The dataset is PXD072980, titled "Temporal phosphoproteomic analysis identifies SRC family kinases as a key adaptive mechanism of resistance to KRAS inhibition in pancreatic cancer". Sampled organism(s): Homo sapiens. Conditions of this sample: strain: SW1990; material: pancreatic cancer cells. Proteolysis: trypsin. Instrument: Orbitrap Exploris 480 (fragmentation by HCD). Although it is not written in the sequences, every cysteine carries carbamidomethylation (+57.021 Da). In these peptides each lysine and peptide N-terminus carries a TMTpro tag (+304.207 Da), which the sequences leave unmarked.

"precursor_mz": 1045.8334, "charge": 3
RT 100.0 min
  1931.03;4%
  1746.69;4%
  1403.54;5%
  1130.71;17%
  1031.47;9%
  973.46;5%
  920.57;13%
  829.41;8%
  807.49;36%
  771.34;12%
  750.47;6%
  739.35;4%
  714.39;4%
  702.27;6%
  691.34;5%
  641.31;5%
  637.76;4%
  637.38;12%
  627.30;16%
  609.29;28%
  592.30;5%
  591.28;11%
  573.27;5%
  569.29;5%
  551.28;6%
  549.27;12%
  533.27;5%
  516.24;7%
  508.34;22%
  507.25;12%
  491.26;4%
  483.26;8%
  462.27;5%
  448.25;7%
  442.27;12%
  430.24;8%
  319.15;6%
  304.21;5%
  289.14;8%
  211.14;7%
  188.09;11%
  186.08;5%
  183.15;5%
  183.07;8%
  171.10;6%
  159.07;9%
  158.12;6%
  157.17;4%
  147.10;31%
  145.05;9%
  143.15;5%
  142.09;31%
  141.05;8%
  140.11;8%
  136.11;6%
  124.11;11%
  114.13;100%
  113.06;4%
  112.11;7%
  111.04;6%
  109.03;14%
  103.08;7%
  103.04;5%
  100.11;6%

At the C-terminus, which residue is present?
The residue is lysine (K).

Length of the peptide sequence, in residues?
A total of 24 residues.

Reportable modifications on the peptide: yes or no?
The answer is yes: phosphorylation on Y9.

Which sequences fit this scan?
HGSGADSDY(+79.97)ENTQSGDPLLGLEGK
Confidence: secure

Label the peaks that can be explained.
y5 = 807.49, y2 = 508.34, y8 = 1130.71, y6 = 920.57, y3 = 637.38, b1 = 442.27, b8 = 1031.47, b6 = 829.41, b8^2 = 516.24, y4 = 750.47, b10^2 = 702.27, b10 = 1403.54, b9^2 = 637.76, b5 = 714.39, b13 = 1746.69

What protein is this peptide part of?
ARF GTPase-activating protein GIT1 (GIT1, Q9Y2X7), residues 590 to 613.

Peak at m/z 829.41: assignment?
m/z 829.41 is assigned as b6, that is, the first 6 residues (HGSGAD), charge 1+.

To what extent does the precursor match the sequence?
The mass error is +3.0 ppm, as the calculated m/z is 1045.8303.